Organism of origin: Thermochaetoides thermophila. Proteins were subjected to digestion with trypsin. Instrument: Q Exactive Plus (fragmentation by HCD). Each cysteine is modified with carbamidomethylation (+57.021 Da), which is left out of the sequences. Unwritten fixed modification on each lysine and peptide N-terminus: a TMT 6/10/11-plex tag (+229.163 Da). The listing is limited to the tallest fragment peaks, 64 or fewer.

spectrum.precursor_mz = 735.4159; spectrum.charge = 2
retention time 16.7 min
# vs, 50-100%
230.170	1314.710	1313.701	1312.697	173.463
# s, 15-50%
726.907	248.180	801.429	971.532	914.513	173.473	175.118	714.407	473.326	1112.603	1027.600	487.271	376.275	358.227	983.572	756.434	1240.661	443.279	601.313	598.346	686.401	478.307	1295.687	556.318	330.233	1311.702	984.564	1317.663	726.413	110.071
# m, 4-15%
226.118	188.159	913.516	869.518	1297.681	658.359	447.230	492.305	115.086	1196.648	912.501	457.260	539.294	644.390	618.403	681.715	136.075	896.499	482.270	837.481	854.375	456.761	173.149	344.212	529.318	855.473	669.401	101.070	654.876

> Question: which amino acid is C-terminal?
Arginine (R)

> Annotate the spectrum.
[(101.070, "immonium Q"), (175.118, "y1"), (230.170, "tag ion"), (330.233, "a1"), (358.227, "b1"), (482.270, "y4-17"), (487.271, "b2"), (539.294, "y5-17"), (556.318, "y5"), (601.313, "b3"), (669.401, "y6"), (726.413, "prec-18^2"), (726.907, "prec-17^2"), (756.434, "y7"), (801.429, "b5"), (869.518, "y8"), (896.499, "b6-18"), (914.513, "b6"), (971.532, "b7"), (1112.603, "y10"), (1196.648, "b9")]

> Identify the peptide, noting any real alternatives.
QENISLGPQVR
ID confidence: near certain, 99%
Other contenders: none found

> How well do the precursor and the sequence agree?
We calculate m/z 735.4173, so the error is -1.9 ppm.

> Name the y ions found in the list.
y1, y5, y6, y7, y8 and y10.

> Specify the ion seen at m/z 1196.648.
m/z 1196.648 is labelled b9, which refers to the first 9 residues (QENISLGPQ), charge 1+.